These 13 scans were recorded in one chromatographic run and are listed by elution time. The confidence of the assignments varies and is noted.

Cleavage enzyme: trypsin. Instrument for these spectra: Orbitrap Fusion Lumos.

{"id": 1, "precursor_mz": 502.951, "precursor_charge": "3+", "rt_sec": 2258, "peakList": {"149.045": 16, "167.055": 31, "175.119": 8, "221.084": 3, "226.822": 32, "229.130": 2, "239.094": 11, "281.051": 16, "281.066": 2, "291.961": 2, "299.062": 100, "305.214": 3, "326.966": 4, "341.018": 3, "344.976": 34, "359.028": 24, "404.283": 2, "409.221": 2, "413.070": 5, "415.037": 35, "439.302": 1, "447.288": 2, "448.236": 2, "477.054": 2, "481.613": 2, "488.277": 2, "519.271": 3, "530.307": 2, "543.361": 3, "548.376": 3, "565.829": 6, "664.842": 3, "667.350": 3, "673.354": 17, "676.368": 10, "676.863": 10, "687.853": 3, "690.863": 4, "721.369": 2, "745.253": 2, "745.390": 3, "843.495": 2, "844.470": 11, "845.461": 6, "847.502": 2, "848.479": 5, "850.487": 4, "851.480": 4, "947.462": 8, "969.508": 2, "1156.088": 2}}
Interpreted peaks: 175.119: y1 | 947.462: y9 | 565.829: b8++ | 543.361: b2-NH3 | 519.271: y5 | 305.214: intact tag | 448.236: y4 | 404.283: b1 | 530.307: b7++ | 721.369: y7 | 229.130: y2-NH3
Proposed sequence: (+304.21)-VRPETTAAMAR
Confidence in the match: fairly confident
Also possible: none in contention
Order taken from the database: P3-E4, M9-A10

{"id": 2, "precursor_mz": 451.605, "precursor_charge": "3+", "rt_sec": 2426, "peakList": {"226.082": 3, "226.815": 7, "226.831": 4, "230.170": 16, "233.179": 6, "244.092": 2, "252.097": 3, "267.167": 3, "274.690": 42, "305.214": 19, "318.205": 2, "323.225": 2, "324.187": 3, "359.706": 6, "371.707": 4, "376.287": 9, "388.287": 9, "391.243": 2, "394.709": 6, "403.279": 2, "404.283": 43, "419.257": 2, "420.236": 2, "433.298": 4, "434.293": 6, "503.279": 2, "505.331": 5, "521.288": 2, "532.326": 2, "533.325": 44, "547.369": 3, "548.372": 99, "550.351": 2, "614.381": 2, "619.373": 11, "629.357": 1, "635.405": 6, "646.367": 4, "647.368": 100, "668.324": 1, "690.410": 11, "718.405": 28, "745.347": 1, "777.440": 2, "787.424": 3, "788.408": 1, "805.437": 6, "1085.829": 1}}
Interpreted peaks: 647.368: b3 | 548.372: y2 | 533.325: b2 | 404.283: b1 | 274.690: y2++ | 718.405: b4 | 305.214: intact tag | 690.410: a4 | 619.373: a3 | 376.287: a1 | 434.293: y1-NH3 | 805.437: b5 | 635.405: y3 | 505.331: a2 | 226.082: int EN-H2O | 787.424: b5-H2O | 777.440: a5 | 244.092: int EN | 318.205: y3++ | 629.357: b3-H2O | 788.408: b5-NH3
Proposed sequence: (+304.21)-VENASPK(+304.21)
Confidence in the match: fairly confident
Also possible: none in contention
Order taken from the database: P6-K7

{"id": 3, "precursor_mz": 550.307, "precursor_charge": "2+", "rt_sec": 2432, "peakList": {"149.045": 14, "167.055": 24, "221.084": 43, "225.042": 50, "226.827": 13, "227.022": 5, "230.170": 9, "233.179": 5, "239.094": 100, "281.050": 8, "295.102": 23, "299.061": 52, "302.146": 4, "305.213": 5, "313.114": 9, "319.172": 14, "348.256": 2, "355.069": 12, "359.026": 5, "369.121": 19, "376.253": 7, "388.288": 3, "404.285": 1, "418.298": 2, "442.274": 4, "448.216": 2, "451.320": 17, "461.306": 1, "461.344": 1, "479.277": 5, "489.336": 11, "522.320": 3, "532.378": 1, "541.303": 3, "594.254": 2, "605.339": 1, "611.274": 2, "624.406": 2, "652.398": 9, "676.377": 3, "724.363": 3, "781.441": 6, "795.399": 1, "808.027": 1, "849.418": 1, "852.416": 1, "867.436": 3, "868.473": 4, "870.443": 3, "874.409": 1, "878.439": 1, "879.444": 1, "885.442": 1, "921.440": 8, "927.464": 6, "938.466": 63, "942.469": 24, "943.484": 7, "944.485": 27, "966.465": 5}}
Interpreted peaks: 319.172: y3 | 489.336: b2 | 652.398: b3 | 376.253: b1 | 781.441: b4 | 305.213: intact tag | 302.146: y3-NH3 | 868.473: b5 | 724.363: y6 | 541.303: prec-H2O++ | 594.254: y5-NH3 | 624.406: a3 | 348.256: a1 | 448.216: y4 | 611.274: y5 | 461.344: a2
Proposed sequence: (+304.21)-ALYESGR
Confidence in the match: fairly confident
Also possible: none in contention
Order taken from the database: G6-R7

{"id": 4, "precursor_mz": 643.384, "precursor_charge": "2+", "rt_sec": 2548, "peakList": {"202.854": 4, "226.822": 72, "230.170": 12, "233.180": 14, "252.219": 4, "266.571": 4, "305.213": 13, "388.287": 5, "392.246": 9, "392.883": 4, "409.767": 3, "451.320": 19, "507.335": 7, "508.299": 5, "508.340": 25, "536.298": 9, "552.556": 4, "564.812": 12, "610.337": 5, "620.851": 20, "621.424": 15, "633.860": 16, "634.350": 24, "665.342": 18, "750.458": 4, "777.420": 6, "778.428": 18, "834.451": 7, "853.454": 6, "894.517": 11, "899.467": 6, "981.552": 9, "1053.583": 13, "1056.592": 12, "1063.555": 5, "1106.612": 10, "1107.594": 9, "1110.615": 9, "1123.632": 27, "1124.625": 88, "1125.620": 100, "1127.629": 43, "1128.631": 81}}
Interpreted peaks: 508.340: y2 | 451.320: y1 | 665.342: b4 | 778.428: b5 | 621.424: y3 | 305.213: intact tag | 894.517: y6 | 392.246: b1 | 536.298: b3 | 508.299: a3
Proposed sequence: (+304.21)-SGSELGK(+304.21)
Confidence in the match: confident
Also possible: none in contention
Order taken from the database: G2-S3

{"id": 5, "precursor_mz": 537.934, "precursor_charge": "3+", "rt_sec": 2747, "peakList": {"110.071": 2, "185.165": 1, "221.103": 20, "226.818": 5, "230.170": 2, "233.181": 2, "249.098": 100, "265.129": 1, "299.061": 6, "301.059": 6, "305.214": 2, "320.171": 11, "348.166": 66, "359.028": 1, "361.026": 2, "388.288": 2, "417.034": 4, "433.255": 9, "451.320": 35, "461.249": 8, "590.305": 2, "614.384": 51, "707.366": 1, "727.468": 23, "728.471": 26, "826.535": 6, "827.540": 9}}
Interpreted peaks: 305.214: intact tag | 590.305: y6 | 707.366: b5
Proposed sequence: (+304.21)-NSSGGPSMGGPGFR
Confidence in the match: tentative
Also possible: none in contention

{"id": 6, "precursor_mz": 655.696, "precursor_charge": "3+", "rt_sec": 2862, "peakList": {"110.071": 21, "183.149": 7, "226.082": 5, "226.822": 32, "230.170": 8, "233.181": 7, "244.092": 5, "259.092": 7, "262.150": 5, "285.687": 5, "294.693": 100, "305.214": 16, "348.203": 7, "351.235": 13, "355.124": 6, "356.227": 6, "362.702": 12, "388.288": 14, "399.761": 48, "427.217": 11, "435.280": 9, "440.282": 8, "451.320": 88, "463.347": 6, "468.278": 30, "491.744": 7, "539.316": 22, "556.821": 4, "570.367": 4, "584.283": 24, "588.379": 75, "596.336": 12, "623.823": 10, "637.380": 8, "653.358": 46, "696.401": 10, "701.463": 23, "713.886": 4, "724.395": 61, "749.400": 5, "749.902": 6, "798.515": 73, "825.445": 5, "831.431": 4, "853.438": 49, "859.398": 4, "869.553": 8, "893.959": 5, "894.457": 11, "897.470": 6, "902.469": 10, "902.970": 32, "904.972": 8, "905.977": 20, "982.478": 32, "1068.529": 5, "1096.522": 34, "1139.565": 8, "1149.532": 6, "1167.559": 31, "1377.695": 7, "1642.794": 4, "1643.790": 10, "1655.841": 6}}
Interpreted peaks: 294.693: y2++ | 451.320: y1 | 588.379: y2 | 798.515: y4 | 724.395: b5 | 853.438: b6 | 399.761: y4++ | 653.358: b4 | 1096.522: b8 | 982.478: b7 | 1167.559: b9 | 468.278: b1 | 701.463: y3 | 539.316: b2 | 110.071: Imm-H | 305.214: intact tag | 351.235: y3++ | 596.336: b3 | 696.401: a5 | 435.280: y5++ | 440.282: a1 | 1139.565: a9 | 869.553: y5 | 1377.695: b11 | 348.203: int PLH | 259.092: int EE | 749.902: y12++ M+1 | 1068.529: a8 | 825.445: a6 | 226.082: int EN-H2O | 749.400: y12++ | 244.092: int EN | 713.886: y11++ | 556.821: y7++ | 570.367: y2-H2O
Proposed sequence: (+304.21)-YAGGAEENAPLHK(+304.21)
Confidence in the match: confident
Also possible: none in contention
Order taken from the database: none

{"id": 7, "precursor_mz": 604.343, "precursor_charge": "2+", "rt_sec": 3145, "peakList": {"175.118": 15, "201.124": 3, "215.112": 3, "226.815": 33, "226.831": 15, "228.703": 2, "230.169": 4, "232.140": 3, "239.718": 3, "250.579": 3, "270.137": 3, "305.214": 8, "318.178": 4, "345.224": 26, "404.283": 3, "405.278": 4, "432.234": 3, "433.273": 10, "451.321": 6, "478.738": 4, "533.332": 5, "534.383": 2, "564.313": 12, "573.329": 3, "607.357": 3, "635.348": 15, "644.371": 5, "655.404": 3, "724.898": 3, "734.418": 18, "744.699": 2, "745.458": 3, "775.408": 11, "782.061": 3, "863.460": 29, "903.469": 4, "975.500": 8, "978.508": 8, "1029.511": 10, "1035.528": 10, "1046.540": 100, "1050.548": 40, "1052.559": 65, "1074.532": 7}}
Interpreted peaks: 863.460: b5 | 345.224: y3 | 734.418: b4 | 635.348: b3 | 175.118: y1 | 564.313: b2 | 775.408: y7 | 433.273: b1 | 305.214: intact tag | 644.371: y6 | 405.278: a1 | 215.112: y2-NH3 | 232.140: y2 | 573.329: y5 | 607.357: a3
Proposed sequence: (+304.21)-QMAVEIGR
Confidence in the match: confident
Also possible: none in contention
Order taken from the database: none

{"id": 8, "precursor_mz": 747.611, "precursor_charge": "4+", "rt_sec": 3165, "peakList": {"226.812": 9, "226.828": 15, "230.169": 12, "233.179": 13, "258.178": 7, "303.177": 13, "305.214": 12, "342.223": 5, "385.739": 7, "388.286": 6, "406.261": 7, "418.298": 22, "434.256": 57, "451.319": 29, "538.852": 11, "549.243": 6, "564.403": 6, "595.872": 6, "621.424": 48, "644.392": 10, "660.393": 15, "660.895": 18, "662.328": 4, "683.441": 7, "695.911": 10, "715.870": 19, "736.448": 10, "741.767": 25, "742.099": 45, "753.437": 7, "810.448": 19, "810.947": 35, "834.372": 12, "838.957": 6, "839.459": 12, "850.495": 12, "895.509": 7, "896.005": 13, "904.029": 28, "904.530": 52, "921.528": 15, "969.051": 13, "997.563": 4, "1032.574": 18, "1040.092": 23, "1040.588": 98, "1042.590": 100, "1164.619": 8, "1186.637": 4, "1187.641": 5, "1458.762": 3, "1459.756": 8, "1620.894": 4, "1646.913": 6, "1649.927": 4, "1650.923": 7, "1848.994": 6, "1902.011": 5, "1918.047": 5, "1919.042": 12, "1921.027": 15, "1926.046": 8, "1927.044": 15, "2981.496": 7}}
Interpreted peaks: 418.298: b1 | 303.177: y2 | 305.214: intact tag | 834.372: y7 | 683.441: b4 | 549.243: y4 | 662.328: y5
Proposed sequence: (+304.21)-LPPASSSTTSGASNTSSTSQGDIMDQR
Confidence in the match: tentative
Also possible: none in contention

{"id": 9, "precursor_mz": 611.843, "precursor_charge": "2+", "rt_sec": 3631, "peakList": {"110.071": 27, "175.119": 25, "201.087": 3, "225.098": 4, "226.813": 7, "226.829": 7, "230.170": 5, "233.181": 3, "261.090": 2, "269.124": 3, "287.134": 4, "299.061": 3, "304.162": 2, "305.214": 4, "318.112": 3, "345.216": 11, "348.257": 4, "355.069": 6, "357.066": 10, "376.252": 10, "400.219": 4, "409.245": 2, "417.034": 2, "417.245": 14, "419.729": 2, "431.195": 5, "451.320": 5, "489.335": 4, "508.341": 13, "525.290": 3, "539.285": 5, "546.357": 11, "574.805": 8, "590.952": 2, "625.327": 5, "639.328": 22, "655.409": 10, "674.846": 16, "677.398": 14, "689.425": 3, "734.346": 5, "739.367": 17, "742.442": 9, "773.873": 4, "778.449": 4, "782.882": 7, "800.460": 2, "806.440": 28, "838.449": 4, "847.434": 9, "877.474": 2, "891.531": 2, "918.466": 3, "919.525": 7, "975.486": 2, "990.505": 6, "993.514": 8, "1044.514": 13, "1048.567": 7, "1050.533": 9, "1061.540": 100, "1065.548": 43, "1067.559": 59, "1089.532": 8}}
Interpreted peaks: 806.440: b5 | 175.119: y1 | 417.245: y3 | 677.398: b4 | 546.357: b3 | 376.252: b1 | 847.434: y7 | 919.525: b6 | 1048.567: b7 | 734.346: y6 | 431.195: int LGME | 778.449: a5 | 400.219: y3-NH3 | 305.214: intact tag | 348.257: a1 | 489.335: b2 | 287.134: y2-NH3 | 318.112: int GME | 304.162: y2 | 891.531: a6
Proposed sequence: (+304.21)-ALGMELER
Confidence in the match: confident
Also possible: none in contention
Order taken from the database: none

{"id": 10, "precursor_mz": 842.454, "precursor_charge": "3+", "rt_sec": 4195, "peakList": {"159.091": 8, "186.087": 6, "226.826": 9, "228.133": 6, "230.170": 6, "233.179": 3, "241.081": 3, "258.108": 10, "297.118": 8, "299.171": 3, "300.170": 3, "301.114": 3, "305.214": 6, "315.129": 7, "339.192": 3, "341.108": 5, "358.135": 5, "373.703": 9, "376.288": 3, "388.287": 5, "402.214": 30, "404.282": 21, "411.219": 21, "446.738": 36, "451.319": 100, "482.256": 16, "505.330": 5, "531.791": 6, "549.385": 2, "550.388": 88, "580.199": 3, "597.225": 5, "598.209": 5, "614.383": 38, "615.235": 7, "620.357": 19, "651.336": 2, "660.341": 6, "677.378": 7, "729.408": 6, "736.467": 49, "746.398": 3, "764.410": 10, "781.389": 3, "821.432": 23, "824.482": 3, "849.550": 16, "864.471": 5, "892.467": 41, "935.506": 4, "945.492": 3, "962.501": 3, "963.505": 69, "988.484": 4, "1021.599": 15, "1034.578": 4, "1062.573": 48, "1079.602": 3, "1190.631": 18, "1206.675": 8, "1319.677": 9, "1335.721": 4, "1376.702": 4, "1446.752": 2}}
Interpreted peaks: 451.319: y1 | 550.388: y2 | 963.505: b8 | 736.467: y3 | 1062.573: b9 | 892.467: b7 | 821.432: b6 | 404.282: b1 | 620.357: b3 | 1190.631: b10 | 849.550: y4 | 1021.599: y6 | 258.108: int QE | 764.410: b5 | 1319.677: b11 | 159.091: Imm-W | 1206.675: y8 | 297.118: int QEG-H2O | 315.129: int QEG | 677.378: b4 | 305.214: intact tag | 228.133: int VQ | 186.087: int GQ | 505.330: b2 | 358.135: int GQGD | 864.471: a7 | 1335.721: y9 | 1034.578: a9 | 1376.702: b12 | 935.506: a8 | 299.171: int AVQ | 300.170: int LW | 376.288: a1 | 301.114: int QGD | 945.492: b8-H2O | 746.398: b5-H2O | 1446.752: y10-NH3
Proposed sequence: (+304.21)-VTDGSGAAVQEGQGDLWVK(+304.21)
Confidence in the match: confident
Also possible: none in contention
Order taken from the database: G14-D15

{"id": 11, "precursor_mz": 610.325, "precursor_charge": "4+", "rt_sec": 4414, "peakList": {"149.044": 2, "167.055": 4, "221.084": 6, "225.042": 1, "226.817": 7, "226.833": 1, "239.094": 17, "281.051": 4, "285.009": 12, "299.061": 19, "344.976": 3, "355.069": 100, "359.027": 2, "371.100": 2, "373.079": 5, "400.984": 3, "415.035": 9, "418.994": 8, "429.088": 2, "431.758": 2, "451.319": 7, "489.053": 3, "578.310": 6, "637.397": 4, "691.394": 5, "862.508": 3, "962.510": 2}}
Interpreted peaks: 451.319: y1 | 578.310: b3 | 691.394: b4 | 637.397: y2 | 862.508: y4 | 962.510: b7 | 431.758: y4++
Proposed sequence: (+304.21)-ASDLVDGLGESNNPQWK(+304.21)
Confidence in the match: fairly confident
Also possible: none in contention
Order taken from the database: A1-D3, V5-G7, L8-N13, P14-Q15

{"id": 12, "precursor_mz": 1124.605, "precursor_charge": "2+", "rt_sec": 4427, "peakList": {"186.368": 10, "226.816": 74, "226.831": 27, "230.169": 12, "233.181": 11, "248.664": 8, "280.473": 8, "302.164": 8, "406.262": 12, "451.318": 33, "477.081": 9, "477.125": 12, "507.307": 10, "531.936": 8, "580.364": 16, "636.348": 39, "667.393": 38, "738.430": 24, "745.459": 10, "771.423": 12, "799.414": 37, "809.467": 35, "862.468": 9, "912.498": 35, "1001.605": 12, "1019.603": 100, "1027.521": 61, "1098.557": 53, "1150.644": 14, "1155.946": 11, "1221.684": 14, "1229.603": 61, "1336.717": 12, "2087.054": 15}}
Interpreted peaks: 1019.603: y7 | 1027.521: b6 | 1229.603: b8 | 1098.557: b7 | 636.348: b3 | 667.393: y3 | 799.414: b4 | 912.498: b5 | 809.467: y5 | 451.318: y1 | 738.430: y4 | 580.364: y2 | 1150.644: y8 | 1221.684: y9 | 771.423: a4 | 1336.717: y10 | 406.262: b1 | 507.307: b2
Proposed sequence: (+304.21)-TTEYIDAMPIAASEK(+304.21)
Confidence in the match: confident
Also possible: none in contention
Order taken from the database: P9-I10

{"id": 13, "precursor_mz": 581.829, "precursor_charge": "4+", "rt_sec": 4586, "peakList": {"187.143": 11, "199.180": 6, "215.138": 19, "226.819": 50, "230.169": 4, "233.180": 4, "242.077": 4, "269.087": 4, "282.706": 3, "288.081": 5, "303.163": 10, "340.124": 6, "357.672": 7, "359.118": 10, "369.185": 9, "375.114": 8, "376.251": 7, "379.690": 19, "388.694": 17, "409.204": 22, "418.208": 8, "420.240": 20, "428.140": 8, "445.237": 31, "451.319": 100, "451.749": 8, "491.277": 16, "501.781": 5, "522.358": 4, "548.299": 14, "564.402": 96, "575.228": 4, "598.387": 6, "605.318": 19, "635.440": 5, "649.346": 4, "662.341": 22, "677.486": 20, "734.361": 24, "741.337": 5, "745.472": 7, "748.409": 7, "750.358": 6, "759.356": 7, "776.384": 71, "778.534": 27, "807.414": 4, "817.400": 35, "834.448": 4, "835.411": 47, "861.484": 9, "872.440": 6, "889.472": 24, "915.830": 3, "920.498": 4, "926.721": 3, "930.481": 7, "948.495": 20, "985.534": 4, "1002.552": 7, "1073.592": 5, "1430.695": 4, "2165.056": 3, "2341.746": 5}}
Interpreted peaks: 451.319: y1 | 564.402: y2 | 776.384: b5 | 778.534: y4 | 889.472: b6 | 662.341: b4 | 420.240: b1 | 677.486: y3 | 605.318: b3 | 215.138: int TI | 491.277: b2 | 187.143: int TI-CO | 359.118: int ADGD | 375.114: int DGDS | 759.356: b5-NH3 | 1002.552: b7 | 872.440: b6-NH3 | 1073.592: b8 | 288.081: int DGD | 985.534: b7-NH3 | 282.706: y2++
Proposed sequence: (+304.21)-DANGNLLADGDSVTIIK(+304.21)
Confidence in the match: confident
Also possible: none in contention
Order taken from the database: D9-V13